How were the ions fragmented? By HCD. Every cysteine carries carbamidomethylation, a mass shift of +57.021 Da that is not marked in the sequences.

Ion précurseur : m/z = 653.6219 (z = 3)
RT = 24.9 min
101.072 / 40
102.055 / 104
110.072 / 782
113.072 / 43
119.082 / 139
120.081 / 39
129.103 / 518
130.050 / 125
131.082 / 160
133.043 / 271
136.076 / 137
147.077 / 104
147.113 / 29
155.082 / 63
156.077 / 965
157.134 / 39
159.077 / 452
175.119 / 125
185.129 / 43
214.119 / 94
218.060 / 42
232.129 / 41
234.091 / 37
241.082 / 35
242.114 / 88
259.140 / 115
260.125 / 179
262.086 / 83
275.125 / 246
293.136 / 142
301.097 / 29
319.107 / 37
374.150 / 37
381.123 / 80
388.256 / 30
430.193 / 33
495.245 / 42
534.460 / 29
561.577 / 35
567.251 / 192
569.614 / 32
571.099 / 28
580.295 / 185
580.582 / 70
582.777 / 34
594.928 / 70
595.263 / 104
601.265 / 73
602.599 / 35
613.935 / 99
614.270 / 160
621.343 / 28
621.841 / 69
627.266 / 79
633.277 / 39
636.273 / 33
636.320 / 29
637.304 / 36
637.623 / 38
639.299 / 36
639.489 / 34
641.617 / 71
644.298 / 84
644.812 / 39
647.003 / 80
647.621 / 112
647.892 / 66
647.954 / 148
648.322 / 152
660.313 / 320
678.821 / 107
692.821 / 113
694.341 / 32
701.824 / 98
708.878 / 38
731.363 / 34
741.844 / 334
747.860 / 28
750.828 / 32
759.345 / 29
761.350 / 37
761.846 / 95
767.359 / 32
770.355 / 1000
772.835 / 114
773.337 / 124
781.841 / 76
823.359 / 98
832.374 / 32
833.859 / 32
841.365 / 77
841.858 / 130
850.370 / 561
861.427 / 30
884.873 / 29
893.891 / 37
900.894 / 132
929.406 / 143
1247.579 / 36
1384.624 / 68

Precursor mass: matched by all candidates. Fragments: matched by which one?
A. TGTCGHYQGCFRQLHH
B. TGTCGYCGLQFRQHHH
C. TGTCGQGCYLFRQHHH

TGTCGYCGLQFRQHHH, option B. Number of matched b and y ions: 10 for A, 15 for B and 12 for C.

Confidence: confident, 99%
Fragment matches: y12²⁺ (770.355); y1 (156.077); imm(H) (110.072); y13²⁺ (850.370); b2 (159.077); y11²⁺ (741.844); y10²⁺ (660.313); imm(C(cam)) (133.043); y2-H2O (275.125); y13³⁺ (567.251); y9²⁺ (580.295); b3 (260.125); a2 (131.082); prec-H2O³⁺ M+1 (647.954); y15²⁺ (929.406); y2 (293.136); imm(Y) (136.076); y14²⁺ (900.894); y13-NH3²⁺ (841.858); prec-H2O³⁺ (647.621); y12-NH3²⁺ (761.846); b3-H2O (242.114); TC internal (262.086); CGY internal (381.123); y7²⁺ (495.245); CG internal (218.060); a3 (232.129); imm(Q) (101.072); imm(F) (120.081); TC-CO internal (234.091); GTC internal (319.107); y3 (430.193); b14²⁺ (833.859); y6 (861.427); GTC-H2O internal (301.097)